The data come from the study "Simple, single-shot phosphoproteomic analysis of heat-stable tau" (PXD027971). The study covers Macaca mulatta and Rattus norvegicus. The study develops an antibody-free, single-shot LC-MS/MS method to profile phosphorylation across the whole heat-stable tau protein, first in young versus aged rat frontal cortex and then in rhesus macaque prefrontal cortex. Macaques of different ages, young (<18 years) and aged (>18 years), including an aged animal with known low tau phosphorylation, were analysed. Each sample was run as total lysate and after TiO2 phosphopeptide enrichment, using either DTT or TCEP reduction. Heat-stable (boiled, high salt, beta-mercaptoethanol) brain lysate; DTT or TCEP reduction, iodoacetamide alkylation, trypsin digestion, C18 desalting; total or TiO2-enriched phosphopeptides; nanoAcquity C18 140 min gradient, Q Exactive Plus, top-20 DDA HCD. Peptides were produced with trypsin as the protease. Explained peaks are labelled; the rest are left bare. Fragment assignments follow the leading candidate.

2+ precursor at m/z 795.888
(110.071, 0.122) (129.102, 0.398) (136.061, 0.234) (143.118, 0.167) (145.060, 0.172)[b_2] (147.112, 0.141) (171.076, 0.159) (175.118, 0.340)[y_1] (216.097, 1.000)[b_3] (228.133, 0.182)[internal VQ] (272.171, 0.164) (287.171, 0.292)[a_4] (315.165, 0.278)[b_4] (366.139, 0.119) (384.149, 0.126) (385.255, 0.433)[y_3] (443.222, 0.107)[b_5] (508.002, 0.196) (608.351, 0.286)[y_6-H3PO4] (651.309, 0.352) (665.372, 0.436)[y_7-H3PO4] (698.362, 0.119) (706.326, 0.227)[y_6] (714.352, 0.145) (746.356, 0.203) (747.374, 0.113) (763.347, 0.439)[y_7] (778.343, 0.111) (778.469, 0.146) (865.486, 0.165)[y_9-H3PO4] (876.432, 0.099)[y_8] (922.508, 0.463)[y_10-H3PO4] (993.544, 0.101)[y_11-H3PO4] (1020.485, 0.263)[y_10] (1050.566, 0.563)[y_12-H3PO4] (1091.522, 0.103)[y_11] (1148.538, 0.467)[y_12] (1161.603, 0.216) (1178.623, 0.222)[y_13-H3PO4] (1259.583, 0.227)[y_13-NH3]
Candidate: SGAVQGAGSLGPGS[Phospho]PIR - 0.99
PTMs: phosphorylation on S14
Molecular formula: C63H108N21O25P
Share of listed intensity explained: 68%
Species: Macaca mulatta